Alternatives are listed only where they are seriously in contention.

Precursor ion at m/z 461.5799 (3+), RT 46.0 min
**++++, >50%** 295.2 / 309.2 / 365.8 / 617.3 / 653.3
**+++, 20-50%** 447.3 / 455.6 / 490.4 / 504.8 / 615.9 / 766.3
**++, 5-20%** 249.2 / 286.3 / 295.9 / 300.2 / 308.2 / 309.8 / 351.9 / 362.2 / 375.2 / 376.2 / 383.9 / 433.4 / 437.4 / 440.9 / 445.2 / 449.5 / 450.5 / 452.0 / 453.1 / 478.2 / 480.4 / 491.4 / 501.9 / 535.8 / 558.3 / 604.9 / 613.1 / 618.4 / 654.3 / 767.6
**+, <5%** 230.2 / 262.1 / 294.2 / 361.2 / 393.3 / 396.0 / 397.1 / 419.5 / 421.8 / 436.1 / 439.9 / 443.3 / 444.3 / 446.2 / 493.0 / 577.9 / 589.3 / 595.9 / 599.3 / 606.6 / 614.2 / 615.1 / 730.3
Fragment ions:
* 262.1 = y2
* 309.2 = b3²⁺
* 365.8 = b4²⁺
* 375.2 = y3
* 383.9 = y6²⁺
* 393.3 = b1
* 447.3 = b5²⁺
* 455.6 = p-H2O³⁺
* 480.4 = b2
* 490.4 = y4
* 491.4 = y4 isotope
* 504.8 = b6²⁺
* 589.3 = a3
* 599.3 = b3-H2O
* 617.3 = b3
* 618.4 = b3 isotope
* 653.3 = y5
* 654.3 = y5 isotope
* 730.3 = b4
* 766.3 = y6
Best hit: [TMT6plex]-YSHLYDLSR
Estimated confidence: near certain
PTMs: a TMT 6/10/11-plex tag on the N-terminus
Theoretical neutral mass: 1381.7193 Da
Explained intensity: 62%
Organism: Homo sapiens
Measured neutral mass: 1381.718 Da

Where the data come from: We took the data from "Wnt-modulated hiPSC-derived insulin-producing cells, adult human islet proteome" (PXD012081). The material is from Homo sapiens. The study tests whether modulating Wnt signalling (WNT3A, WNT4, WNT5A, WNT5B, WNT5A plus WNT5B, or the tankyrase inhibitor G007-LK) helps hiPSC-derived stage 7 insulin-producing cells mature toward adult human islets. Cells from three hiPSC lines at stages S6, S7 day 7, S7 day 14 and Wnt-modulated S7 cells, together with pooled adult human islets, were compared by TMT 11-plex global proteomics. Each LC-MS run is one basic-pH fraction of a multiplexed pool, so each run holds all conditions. Sample conditions: run type: fraction series; material: hiPSC-derived pancreatic endocrine cells and adult pancreatic islets (mixed in TMT pool); extract: basic pH reversed-phase peptide fraction. The digesting enzyme was trypsin. Run on Orbitrap Fusion, fragmented with CID. Low-resolution MS/MS; allow 0.5 m/z on fragment masses.